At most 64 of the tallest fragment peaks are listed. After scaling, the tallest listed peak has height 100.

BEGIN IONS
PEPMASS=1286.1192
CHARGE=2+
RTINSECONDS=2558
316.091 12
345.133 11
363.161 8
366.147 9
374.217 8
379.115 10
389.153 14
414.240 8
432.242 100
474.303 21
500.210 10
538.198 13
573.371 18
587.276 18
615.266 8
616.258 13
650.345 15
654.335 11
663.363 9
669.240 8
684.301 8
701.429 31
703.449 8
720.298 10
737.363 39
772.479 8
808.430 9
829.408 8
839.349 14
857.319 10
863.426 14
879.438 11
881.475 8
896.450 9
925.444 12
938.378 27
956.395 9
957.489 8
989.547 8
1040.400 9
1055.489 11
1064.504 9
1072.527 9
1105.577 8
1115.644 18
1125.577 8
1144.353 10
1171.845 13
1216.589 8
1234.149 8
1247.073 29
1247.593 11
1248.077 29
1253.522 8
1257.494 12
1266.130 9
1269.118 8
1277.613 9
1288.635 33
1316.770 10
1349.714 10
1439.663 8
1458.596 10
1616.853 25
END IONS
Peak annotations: 432.242 = y4+, 587.276 = b6+, 863.426 = b8+ +YL, 414.240 = y4-H2O+, 1277.613 = prec-NH3++
Top hit: TDEIGAYLAEC(cam)MELSTELIPTSK
Posterior probability: 0.60
Measured neutral mass: 2570.224 Da

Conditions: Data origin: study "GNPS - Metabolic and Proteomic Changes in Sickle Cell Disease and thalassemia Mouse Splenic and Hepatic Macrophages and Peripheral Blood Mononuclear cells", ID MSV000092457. The origin of the sample is Mus musculus. Sample conditions: material: spleen macrophages; health: beta-thalassemia; genotype: Hbbth3/+ (heterozygous beta1/beta2 globin deletion). Proteins were proteolysed with trypsin. MS/MS acquired on timsTOF Pro 2.